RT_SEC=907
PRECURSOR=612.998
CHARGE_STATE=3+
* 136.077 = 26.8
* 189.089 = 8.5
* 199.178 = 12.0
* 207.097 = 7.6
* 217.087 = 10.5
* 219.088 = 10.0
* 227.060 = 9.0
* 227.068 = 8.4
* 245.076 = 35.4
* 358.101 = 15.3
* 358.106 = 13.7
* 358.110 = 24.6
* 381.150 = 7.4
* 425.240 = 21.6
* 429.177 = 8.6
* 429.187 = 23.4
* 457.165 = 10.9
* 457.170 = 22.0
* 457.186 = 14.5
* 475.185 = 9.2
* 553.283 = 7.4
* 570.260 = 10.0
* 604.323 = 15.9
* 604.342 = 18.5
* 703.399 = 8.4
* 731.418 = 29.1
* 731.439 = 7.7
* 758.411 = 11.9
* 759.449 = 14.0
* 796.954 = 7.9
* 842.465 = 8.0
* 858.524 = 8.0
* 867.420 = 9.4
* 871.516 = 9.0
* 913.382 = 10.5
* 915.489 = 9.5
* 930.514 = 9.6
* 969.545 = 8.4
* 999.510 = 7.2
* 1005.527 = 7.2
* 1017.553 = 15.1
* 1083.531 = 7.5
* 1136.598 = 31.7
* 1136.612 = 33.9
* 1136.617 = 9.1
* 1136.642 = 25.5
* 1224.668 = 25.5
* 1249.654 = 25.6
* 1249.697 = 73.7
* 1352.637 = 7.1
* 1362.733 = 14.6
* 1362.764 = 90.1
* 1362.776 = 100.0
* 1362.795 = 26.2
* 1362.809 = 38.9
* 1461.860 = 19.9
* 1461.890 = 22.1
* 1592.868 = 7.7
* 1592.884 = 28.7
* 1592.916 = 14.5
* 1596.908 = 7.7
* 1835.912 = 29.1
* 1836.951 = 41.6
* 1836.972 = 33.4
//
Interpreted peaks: 136.077 immonium Y, 189.089 y2-H2O, 207.097 y2, 217.087 a2, 227.068 b2-H2O, 245.076 b2, 358.106 b3-H2O, 457.170 b4-H2O, 475.185 b4, 570.260 b5-H2O, 604.323 y6, 703.399 y7, 731.418 y13(2+), 796.954 y14(2+), 842.465 y8-NH3, 1136.612 y10, 1249.697 y11, 1362.776 y12, 1461.860 y13, 1592.884 y14, 1836.951 p
Peptide candidates:
1) EDMVIIYNRVPKTAST - almost certain, 99%
PTMs: none; Molecular formula: C80H133N21O26S; Share of listed intensity explained: 42%; Protein: Heparan sulfate 2-O-sulfotransferase 1 (HS2ST1, Q7LGA3); Protein's organism: Homo sapiens; Observed mass: 1835.972 Da

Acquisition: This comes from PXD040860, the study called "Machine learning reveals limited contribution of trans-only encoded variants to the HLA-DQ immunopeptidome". Organism: Homo sapiens. Experimental condition: run type: fraction series; strain: IHW09061; material: HLA-homozygous B lymphoblastoid cells; medium: RPMI with 15% fetal bovine serum and sodium pyruvate; extract: HLA-DQ-bound peptides (SPVL3 antibody affinity eluate); fraction: RP-HPLC fraction 20. The peptides were not produced by a protease digestion step. Data were collected on TripleTOF 5600.